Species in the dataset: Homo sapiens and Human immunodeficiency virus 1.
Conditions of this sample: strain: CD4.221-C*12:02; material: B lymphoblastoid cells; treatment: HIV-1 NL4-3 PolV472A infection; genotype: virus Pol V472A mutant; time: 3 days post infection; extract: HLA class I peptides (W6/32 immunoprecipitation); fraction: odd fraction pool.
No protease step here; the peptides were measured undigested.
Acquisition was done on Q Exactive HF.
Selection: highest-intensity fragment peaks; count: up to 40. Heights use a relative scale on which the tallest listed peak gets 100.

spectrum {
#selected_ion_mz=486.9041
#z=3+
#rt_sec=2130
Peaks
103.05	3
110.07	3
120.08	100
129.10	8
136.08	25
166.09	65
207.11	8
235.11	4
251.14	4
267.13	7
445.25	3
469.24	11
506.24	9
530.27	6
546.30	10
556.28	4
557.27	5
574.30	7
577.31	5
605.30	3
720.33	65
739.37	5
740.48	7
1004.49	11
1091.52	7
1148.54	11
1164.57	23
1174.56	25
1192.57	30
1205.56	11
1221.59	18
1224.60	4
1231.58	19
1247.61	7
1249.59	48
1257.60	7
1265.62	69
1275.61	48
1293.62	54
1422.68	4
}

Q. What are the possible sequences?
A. YARDVDQRSTTF [99%]

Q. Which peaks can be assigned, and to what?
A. y1 = 166.09, y2 = 267.13, y6 = 739.37, y10 = 1224.60, b2 = 235.11, b4 = 506.24, b5 = 605.30, b6 = 720.33, b8 = 1004.49, b9 = 1091.52, b10 = 1192.57, b11 = 1293.62, b10-H2O = 1174.56, b11-H2O = 1275.61, a2 = 207.11, a5 = 577.31, a10 = 1164.57, a11 = 1265.62, immonium F = 120.08, immonium Y = 136.08

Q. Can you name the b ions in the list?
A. b2, b4, b5, b6, b8, b9, b10 and b11.

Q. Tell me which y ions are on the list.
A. y1, y2, y6 and y10.